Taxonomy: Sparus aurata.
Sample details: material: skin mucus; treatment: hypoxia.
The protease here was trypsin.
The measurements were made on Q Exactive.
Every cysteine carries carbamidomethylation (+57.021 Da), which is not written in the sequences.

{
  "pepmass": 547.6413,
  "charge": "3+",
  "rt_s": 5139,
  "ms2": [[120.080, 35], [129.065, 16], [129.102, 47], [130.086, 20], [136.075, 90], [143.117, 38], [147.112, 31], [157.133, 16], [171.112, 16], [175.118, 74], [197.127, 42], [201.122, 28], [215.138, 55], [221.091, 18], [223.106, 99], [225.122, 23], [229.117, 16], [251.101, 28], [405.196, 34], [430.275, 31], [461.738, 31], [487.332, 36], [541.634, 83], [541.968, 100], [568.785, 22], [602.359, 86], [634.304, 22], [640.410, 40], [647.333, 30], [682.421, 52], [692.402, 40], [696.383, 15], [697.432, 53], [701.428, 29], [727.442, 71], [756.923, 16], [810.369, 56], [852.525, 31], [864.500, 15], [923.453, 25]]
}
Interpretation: QEALRNDLVDALKR, 90%
Modifications: none
Precursor mass error: +0.9 ppm
Neutral mass: 1639.902 Da
Fragment annotation:
- y1, 175.12
- y4, 487.33
- y5, 602.36
- y6, 701.43
- y12^2+, 692.40
- y13^2+, 756.92
- b7-17, 810.37
- b7-18^2+, 405.20
- b8-17, 923.45
- b8-18^2+, 461.74
- b10-18^2+, 568.79
- precursor-18^3+, 541.63
- precursor-18^3+ isotope, 541.97